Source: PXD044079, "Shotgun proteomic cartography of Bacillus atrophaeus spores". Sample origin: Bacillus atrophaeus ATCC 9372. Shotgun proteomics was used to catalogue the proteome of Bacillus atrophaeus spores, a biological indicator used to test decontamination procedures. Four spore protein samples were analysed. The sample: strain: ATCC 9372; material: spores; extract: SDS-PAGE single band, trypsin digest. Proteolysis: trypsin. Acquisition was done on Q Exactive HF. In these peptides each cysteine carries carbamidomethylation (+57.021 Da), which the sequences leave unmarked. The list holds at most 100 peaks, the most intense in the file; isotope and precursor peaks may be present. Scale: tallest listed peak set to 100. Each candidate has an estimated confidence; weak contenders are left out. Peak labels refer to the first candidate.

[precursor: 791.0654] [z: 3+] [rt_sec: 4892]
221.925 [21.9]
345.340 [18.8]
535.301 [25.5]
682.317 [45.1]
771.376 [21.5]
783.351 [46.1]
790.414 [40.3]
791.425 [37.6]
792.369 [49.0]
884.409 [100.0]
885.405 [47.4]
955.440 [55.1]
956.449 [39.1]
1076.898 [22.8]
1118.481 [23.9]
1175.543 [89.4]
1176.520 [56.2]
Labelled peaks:
  682.317 y6
  783.351 y7
  884.409 y8
  955.440 y9
  1175.543 y11
  885.405 y8 isotope
  956.449 y9 isotope
Peptide call: DKEDKGTPIIVGYATTSGFSER, 0.60; anything else, 0.40